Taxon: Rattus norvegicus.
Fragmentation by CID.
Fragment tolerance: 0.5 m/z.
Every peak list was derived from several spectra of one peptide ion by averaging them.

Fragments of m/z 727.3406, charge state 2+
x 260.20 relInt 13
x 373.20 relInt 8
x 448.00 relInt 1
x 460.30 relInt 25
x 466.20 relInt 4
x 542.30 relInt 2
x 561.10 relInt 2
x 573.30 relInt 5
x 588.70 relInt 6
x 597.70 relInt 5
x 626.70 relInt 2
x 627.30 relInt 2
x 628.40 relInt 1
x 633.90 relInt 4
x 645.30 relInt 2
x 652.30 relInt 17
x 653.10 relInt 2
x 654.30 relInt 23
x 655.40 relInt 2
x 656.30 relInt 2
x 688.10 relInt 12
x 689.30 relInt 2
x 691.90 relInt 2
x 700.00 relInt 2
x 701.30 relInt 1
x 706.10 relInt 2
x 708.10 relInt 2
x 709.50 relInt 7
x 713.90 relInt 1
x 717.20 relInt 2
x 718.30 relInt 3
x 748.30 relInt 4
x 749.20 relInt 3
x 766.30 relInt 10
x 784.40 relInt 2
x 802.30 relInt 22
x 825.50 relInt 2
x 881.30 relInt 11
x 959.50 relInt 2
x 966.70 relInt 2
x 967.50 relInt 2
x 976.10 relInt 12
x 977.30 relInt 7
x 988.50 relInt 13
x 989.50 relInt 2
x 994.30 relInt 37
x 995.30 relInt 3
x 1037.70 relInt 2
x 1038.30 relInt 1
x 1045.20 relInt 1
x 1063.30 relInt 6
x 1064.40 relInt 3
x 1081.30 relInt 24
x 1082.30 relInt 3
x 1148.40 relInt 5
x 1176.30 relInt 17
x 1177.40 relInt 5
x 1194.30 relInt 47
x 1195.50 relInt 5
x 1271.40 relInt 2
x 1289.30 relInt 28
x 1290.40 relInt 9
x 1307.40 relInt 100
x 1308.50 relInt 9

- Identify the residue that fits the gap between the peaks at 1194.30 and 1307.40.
  A difference of 113.10 is observed; it matches leucine or isoleucine (L/I), residue mass 113.08.

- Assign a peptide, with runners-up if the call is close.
  SQFC[Carbamidomethyl]ENSNNIIK
Estimated confidence: secure

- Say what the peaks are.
  1307.40 = b11; 1194.30 = b10; 1289.30 = b11-H2O; 1081.30 = b9; 802.30 = y7; 652.30 = b5; 1176.30 = b10-H2O; 260.20 = y2; 688.10 = y6; 766.30 = b6; 1290.40 = b11-H2O isotope; 1308.50 = b11 isotope; 373.20 = y3; 1063.30 = b9-H2O; 1195.50 = b10 isotope; 466.20 = y8^2+; 748.30 = b6-H2O; 718.30 = precursor-H2O^2+; 1082.30 = b9 isotope; 784.40 = y7-H2O; 967.50 = b8